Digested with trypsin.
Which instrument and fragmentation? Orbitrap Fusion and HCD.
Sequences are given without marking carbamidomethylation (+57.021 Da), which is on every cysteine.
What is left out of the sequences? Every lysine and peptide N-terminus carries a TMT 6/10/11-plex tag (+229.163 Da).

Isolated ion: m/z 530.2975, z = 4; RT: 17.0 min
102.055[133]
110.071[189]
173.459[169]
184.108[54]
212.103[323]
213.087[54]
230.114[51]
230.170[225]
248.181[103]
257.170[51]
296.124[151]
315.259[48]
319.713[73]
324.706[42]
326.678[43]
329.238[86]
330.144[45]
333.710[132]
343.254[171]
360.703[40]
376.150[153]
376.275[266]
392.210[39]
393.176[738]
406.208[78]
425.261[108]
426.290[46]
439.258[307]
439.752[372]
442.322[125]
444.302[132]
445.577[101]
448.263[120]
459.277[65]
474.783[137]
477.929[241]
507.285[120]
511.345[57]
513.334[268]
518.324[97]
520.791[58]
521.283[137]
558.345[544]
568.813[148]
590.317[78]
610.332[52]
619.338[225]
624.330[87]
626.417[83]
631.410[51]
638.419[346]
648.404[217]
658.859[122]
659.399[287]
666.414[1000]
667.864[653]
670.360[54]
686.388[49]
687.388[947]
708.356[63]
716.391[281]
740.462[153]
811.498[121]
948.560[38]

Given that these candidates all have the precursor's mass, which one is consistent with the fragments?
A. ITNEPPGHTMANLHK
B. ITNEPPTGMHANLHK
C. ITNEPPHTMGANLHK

Result: B, ITNEPPTGMHANLHK. Tally of matched b and y ions: 15 for A, 18 for B and 15 for C.

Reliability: 90%
Assigned peaks: 102.055 is immonium E, 110.071 is immonium H, 230.170 is whole tag, 257.170 is y2^2+, 315.259 is a1, 343.254 is b1, 376.275 is y1, 426.290 is b2-H2O, 444.302 is b2, 445.577 is y10^3+, 474.783 is y6^2+, 477.929 is y11^3+, 513.334 is y2, 558.345 is b3, 568.813 is y8^2+, 610.332 is y9-H2O^2+, 619.338 is y9^2+, 626.417 is y3, 658.859 is y10-H2O^2+, 667.864 is y10^2+, 670.360 is b4-NH3, 687.388 is b4, 716.391 is y11^2+, 740.462 is y4, 811.498 is y5, 948.560 is y6